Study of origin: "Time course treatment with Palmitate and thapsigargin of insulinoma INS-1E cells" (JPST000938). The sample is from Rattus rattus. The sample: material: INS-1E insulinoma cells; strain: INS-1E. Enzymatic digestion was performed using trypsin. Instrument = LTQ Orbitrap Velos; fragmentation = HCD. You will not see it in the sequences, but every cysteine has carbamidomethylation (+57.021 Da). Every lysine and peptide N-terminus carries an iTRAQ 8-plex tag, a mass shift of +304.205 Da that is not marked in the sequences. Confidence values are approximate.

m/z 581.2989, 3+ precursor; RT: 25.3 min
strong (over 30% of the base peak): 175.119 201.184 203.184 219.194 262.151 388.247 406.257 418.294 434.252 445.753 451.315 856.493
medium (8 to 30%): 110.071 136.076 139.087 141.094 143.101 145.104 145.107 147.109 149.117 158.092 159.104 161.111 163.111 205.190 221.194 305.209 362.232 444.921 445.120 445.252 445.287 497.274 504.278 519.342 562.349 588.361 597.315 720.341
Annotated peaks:
175.119,y1
262.151,y2
504.278,y4
720.341,y6
406.257,b1
519.342,b2
158.092,y1-17
588.361,b3-18
305.209,tag ion
Assignment: TLSNSSQSELESR
Certainty: very high
Next best: none
Elemental formula: C63[13C]7H120N21[15N]O29; Mass error: -2.8 ppm; Explained intensity: 20%; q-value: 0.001; Precursor neutral mass: 1740.875 Da; Stretches of unproven order: S3-Q7, S8-E9, L10-E11